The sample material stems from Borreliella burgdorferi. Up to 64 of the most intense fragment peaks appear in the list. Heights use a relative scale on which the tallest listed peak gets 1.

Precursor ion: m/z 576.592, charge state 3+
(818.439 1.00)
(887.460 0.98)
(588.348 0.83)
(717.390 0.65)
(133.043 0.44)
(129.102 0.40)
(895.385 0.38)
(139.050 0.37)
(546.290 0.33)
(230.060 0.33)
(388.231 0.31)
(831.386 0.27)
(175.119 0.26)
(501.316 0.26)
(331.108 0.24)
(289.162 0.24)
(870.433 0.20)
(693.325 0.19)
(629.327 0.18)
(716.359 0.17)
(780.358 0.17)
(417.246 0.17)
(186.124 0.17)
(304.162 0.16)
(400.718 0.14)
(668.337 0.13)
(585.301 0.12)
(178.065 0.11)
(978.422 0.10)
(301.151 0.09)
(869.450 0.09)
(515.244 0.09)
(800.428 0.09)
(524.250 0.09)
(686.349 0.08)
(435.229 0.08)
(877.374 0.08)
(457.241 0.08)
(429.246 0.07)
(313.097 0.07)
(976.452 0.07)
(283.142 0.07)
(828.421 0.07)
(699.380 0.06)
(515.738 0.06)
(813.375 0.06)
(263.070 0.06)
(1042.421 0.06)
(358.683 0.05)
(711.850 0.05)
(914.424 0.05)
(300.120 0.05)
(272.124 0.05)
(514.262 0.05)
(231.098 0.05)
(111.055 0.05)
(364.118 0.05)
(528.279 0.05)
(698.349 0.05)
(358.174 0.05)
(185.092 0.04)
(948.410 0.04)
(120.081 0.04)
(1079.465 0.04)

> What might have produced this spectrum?
GKDGVGATM(ox)DSM(ox)ELER
Reliability: very high

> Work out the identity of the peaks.
y(1)+ = 175.119; y(2)+ = 304.162; y(3)+ = 417.246; y(4)+ = 546.290; y(5)+ = 693.325; y(6)+ = 780.358; y(7)+ = 895.385; y(8)+ = 1042.421; b(2)+ = 186.124; b(3)+ = 301.151; b(4)+ = 358.174; b(5)+ = 457.241; b(6)+ = 514.262; b(7)+ = 585.301; b(8)+ = 686.349; b(10)+ = 948.410; y(4)-H2O+ = 528.279; y(5)-CH4SO+ = 629.327; y(6)-CH4SO+ = 716.359; y(7)-CH4SO+ = 831.386; y(7)-H2O+ = 877.374; y(8)-CH4SO+ = 978.422; y(9)-CH4SO+ = 1079.465; b(3)-H2O+ = 283.142; b(8)-H2O+ = 668.337; a(5)+ = 429.246; DGV internal = 272.124; TM(ox)D internal = 364.118

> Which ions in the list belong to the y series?
y1, y2, y3, y4, y5, y6, y7 and y8.

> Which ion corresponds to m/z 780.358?
For m/z 780.358, the assignment is y(6)+: the last 6 residues (SMELER), charge 1+.